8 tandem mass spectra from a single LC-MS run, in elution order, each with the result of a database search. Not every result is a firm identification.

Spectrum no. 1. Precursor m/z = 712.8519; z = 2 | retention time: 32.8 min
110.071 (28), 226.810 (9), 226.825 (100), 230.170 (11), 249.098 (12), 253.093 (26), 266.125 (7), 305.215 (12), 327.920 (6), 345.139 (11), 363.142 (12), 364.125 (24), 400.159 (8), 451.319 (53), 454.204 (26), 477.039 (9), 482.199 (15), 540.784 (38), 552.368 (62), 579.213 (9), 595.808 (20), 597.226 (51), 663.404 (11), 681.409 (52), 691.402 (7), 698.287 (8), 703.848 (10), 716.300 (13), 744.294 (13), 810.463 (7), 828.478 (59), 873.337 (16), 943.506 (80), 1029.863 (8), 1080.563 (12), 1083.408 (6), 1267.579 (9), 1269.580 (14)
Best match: TDQHDFETK[TMTpro]
Estimated confidence: 0.99
Explained peaks: 110.071 imm. H | 253.093 internal HD | 266.125 internal QH | 305.215 cleaved tag | 345.139 b3+ | 400.159 internal HDF | 451.319 y1+ | 454.204 a4+ | 482.199 b4+ | 540.784 y6++ | 552.368 y2+ | 579.213 b5-H2O+ | 595.808 y7-H2O++ | 597.226 b5+ | 663.404 y3-H2O+ | 681.409 y3+ | 703.848 prec-H2O++ | 716.300 a6+ | 744.294 b6+ | 810.463 y4-H2O+ | 828.478 y4+ | 873.337 b7+ | 943.506 y5+ | 1080.563 y6+

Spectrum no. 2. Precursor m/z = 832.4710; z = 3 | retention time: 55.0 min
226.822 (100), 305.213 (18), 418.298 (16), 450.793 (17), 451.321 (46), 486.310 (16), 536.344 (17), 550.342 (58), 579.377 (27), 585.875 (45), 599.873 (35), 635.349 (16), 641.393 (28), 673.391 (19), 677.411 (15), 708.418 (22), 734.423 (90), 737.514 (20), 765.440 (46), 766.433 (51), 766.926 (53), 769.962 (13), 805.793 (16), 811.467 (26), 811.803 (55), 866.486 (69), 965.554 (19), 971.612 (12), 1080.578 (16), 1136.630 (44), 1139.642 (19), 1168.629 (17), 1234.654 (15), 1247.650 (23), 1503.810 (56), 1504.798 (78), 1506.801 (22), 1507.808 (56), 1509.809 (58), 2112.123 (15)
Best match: [TMTpro]-K[TMTpro]YAQVM[Oxidation]ADVIGDQK[TMTpro] via the M+1 peak
Estimated confidence: 0.50
Close rivals: [TMTpro]-K[TMTpro]YAQVM[Oxidation]ADVIGDQ[Deamidated]K[TMTpro] [0.40]
Explained peaks for the first candidate: 305.213 cleaved tag | 450.793 b2++ | 451.321 y1+ | 486.310 b3++ | 550.342 b4++ | 579.377 y2+ | 599.873 b5++ | 673.391 b6++ | 737.514 b1+ | 766.433 b8++ | 971.612 b3+

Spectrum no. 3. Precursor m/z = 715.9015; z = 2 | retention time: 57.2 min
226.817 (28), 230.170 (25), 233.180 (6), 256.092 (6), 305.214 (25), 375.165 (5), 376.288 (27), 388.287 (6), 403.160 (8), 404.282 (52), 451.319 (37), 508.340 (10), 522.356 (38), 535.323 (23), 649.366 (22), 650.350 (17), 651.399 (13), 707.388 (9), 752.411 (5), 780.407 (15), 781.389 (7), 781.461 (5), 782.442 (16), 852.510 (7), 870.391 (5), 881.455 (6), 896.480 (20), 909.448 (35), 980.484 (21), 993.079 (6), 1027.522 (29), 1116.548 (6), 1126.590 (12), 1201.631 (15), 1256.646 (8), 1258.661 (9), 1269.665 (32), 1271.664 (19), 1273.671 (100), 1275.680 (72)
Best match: [TMTpro]-VMNMQ[Deamidated]AK[TMTpro]
Estimated confidence: 0.99
Explained peaks: 305.214 cleaved tag | 376.288 a1+ | 404.282 b1+ | 451.319 y1+ | 522.356 y2+ | 535.323 b2+ | 649.366 b3+ | 651.399 y3+ | 707.388 prec-NH3++ | 752.411 a4+ | 780.407 b4+ | 782.442 y4+ | 881.455 a5+ | 896.480 y5+ | 909.448 b5+ | 980.484 b6+ | 1027.522 y6+

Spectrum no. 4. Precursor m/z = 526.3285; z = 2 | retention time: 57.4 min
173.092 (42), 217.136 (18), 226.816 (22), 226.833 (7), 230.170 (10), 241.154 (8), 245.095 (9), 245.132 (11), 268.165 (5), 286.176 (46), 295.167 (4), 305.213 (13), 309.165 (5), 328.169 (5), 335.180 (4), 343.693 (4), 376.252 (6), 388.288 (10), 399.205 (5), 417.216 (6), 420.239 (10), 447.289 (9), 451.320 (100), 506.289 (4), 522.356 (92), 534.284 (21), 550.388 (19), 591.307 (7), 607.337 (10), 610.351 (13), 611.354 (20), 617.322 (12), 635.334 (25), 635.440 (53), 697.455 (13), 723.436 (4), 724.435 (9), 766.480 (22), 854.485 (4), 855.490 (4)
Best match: TALMLAK[TMTpro]
Estimated confidence: 0.98
Explained peaks: 173.092 b2+ | 217.136 internal LM-CO | 245.132 internal LM | 268.165 b3-H2O+ | 286.176 b3+ | 305.213 cleaved tag | 399.205 b4-H2O+ | 417.216 b4+ | 451.320 y1+ | 522.356 y2+ | 635.440 y3+ | 766.480 y4+

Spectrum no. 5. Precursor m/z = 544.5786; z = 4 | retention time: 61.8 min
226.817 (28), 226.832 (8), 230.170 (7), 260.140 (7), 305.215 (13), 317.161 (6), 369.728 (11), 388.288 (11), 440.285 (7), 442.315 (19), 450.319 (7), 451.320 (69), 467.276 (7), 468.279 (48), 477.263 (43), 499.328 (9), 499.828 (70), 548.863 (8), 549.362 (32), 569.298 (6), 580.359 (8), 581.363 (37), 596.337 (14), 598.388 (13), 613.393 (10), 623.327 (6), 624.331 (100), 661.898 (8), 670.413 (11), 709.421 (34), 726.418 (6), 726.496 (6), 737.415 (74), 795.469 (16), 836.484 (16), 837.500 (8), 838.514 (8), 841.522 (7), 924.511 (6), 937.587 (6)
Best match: [TMTpro]-GDFIVNQVN[Deamidated]K[TMTpro]K[TMTpro]
Estimated confidence: 0.95
Explained peaks: 305.215 cleaved tag | 442.315 y2++ | 451.320 y1+ | 477.263 b2+ | 499.828 y3++ | 549.362 y4++ | 596.337 a3+ | 613.393 y5++ | 624.331 b3+ | 661.898 y6-NH3++ | 670.413 y6++ | 709.421 a4+ | 737.415 b4+ | 836.484 b5+

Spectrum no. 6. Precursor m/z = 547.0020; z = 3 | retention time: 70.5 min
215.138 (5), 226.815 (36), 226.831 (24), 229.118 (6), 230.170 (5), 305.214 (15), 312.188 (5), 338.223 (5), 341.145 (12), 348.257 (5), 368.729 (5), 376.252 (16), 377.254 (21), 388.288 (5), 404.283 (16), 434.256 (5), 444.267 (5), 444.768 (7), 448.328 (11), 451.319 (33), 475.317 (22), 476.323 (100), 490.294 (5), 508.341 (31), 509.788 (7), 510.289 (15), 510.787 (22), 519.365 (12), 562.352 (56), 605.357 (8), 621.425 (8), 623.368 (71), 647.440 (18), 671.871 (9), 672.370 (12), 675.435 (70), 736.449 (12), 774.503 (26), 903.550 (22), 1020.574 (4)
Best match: [TMTpro]-VTGIVELN[Deamidated]GK[TMTpro]
Estimated confidence: 0.99
Explained peaks: 229.118 internal VE | 305.214 cleaved tag | 312.188 y3++ | 368.729 y4++ | 404.283 b1+ | 451.319 y1+ | 508.341 y2+ | 562.352 b3+ | 605.357 y3-H2O+ | 623.368 y3+ | 647.440 a4+ | 675.435 b4+ | 736.449 y4+ | 774.503 b5+ | 903.550 b6+

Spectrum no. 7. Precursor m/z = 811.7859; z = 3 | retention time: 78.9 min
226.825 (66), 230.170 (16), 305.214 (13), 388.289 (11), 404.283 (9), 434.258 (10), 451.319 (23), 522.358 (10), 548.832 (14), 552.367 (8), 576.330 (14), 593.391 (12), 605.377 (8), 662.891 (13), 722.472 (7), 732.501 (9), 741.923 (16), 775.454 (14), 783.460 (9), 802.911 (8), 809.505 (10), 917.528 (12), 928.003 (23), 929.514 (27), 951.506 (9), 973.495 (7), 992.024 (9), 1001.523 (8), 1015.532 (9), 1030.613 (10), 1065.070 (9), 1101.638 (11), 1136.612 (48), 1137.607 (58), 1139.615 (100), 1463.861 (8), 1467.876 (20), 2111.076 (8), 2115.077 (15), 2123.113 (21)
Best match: [TMTpro]-VGDLFDK[TMTpro]ETFAEK[TMTpro] + a sodium ion in place of a proton (+21.982 Da) (site open)
Estimated confidence: 0.40
Explained peaks: 305.214 cleaved tag | 404.283 b1+ | 451.319 y1+ | 576.330 b3+ | 741.923 y7++ | 929.514 y10++ | 951.506 b6+ | 992.024 b12++ | 1015.532 y12++

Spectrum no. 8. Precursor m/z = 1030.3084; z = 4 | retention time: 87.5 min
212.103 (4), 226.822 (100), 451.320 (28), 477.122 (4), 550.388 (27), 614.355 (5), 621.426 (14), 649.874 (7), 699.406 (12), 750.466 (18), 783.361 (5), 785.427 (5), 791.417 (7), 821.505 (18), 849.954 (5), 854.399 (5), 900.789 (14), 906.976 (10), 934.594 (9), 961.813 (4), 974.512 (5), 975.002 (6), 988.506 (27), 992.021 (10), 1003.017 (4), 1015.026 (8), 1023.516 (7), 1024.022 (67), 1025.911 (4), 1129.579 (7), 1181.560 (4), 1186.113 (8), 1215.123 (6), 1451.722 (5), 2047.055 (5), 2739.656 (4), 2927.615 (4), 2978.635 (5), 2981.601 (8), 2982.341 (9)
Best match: [TMTpro]-AK[TMTpro]GM[Oxidation]NTAVGDEGGYAPNLGSNAEALAVIAEAVK[TMTpro] via the M+1 peak
Estimated confidence: 0.98
Explained peaks: 212.103 internal PN | 451.320 y1+ | 550.388 y2+ | 614.355 b6++ | 621.426 y3+ | 649.874 b7++ | 699.406 b8++ | 750.466 y4+ | 785.427 b10++ | 821.505 y5+ | 849.954 b11++ | 906.976 b13++ | 934.594 y6+ | 988.506 b14++ | 1015.026 b15-H2O++ | 1024.022 b15++ | 1129.579 b17++ | 1186.113 b18++ | 2047.055 b15+

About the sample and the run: enzyme=trypsin. Tandem mass spectra were obtained on Orbitrap Fusion Lumos.